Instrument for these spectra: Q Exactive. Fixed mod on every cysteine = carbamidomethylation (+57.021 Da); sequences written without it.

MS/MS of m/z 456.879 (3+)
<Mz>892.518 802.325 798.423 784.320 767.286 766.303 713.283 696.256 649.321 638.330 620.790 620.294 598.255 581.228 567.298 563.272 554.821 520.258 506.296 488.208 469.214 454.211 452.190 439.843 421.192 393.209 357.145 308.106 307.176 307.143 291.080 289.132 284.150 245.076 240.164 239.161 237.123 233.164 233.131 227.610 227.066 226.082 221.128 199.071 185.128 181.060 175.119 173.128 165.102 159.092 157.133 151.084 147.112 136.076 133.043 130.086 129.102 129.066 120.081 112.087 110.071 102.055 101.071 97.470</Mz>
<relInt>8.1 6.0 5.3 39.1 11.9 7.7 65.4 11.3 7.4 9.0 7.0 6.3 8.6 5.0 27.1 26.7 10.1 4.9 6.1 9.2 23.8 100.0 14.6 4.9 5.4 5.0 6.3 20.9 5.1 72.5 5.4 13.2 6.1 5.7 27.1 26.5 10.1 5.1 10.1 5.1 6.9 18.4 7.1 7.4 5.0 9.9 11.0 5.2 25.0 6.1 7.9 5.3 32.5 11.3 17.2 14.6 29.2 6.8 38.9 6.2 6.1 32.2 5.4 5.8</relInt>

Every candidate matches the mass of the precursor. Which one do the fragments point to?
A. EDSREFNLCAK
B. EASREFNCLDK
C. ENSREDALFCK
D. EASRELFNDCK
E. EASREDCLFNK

The peptide is ENSREDALFCK (C).

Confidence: 0.99
Peak annotations: 454.211: y3, 307.143: y2, 713.283: b6-H2O, 784.320: b7-H2O, 120.081: Imm-F, 147.112: y1, 102.055: a1, 129.102: y1-H2O, 567.298: y4, 563.272: y9 2+, 469.214: b4-H2O, 308.106: FC internal, 226.082: b2-H2O, 133.043: Imm-C(cam), 130.086: y1-NH3, 289.132: y2-H2O, 488.208: SRED internal, 638.330: y5, 598.255: b5-H2O, 157.133: AL-CO internal, 620.790: y10 2+ iso1, 227.066: b2-NH3, 357.145: b6-H2O 2+, 620.294: y10 2+, 112.087: Imm-R-NH3, 284.150: y4 2+, 802.325: b7, 245.076: ED internal, 421.192: LFC internal, 227.610: y3 2+, 185.128: AL internal